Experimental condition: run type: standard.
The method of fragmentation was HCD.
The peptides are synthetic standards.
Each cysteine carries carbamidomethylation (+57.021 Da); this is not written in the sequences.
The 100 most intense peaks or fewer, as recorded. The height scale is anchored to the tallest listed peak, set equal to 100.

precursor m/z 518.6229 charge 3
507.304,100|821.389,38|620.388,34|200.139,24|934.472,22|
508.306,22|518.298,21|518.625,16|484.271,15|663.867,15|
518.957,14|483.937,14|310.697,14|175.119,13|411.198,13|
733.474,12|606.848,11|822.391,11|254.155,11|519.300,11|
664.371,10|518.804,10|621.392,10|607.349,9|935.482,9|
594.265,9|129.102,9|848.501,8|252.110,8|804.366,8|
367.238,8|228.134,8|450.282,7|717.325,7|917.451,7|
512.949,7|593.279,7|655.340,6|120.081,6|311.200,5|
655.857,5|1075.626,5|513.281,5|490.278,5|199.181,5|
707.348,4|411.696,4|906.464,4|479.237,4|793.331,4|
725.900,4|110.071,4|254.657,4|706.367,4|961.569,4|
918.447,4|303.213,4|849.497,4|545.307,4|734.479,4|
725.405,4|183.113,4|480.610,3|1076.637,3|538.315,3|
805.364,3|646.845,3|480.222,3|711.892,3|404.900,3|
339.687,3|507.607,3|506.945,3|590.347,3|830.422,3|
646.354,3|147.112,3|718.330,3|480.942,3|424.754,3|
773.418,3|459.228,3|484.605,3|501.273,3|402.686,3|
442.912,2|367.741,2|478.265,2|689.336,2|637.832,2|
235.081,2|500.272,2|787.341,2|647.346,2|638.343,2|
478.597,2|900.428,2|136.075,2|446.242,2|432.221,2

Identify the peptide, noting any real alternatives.
NLNHNLDLIGFKR 99%

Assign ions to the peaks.
110.07 → immonium H
120.08 → immonium F
175.12 → y(1)
200.14 → a(2)
228.13 → b(2)
252.11 → int NH
254.16 → y(4)²⁺
254.66 → y(4)²⁺+i
303.21 → y(2)
310.70 → y(5)²⁺
311.20 → y(5)²⁺+i
367.24 → y(6)²⁺
367.74 → y(6)²⁺+i
402.69 → b(7)-NH3²⁺
404.90 → y(10)³⁺
411.20 → b(7)²⁺
411.70 → b(7)²⁺+i
424.75 → y(7)²⁺
442.91 → y(11)³⁺
450.28 → y(3)
459.23 → b(8)-NH3²⁺
479.24 → b(4)
480.22 → int HNLD
480.61 → y(12)³⁺
480.94 → y(12)³⁺+i
490.28 → y(4)-NH3
507.30 → y(4)
508.31 → y(4)+i
512.95 → precursor-NH3³⁺
513.28 → precursor-NH3³⁺+i
518.63 → precursor³⁺
518.96 → precursor³⁺+i
538.32 → y(9)²⁺
593.28 → b(5)
606.85 → y(10)²⁺
607.35 → y(10)²⁺+i
620.39 → y(5)
621.39 → y(5)+i
663.87 → y(11)²⁺
664.37 → y(11)²⁺+i
689.34 → b(6)-NH3
706.37 → b(6)
711.89 → y(12)-NH3²⁺
733.47 → y(6)
734.48 → y(6)+i
804.37 → b(7)-NH3
805.36 → b(7)-NH3+i
821.39 → b(7)
822.39 → b(7)+i
848.50 → y(7)
849.50 → y(7)+i
917.45 → b(8)-NH3
918.45 → b(8)-NH3+i
934.47 → b(8)
935.48 → b(8)+i
1075.63 → y(9)
1076.64 → y(9)+i